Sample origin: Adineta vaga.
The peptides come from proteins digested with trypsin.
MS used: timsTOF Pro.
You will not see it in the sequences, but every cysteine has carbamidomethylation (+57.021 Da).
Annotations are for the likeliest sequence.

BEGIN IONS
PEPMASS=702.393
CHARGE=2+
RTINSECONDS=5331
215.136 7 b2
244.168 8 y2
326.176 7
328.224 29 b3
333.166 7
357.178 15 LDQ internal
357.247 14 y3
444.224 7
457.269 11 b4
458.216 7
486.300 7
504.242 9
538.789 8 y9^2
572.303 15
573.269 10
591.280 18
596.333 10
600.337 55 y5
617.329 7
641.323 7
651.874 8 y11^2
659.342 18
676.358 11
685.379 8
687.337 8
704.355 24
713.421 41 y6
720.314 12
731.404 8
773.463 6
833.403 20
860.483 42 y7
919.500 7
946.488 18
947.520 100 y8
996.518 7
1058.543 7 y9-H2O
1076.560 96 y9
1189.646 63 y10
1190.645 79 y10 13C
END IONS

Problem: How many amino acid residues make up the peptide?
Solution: It contains 12 residues.

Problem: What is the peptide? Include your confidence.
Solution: TIIESFLDQLPK (confident, 99%)

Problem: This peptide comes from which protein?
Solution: Uncharacterized protein (EDS130_LOCUS23538, A0A814U7F7, Adineta ricciae), residues 489 to 500 (shared; other genes: 1).

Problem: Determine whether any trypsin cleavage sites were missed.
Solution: No missed cleavages.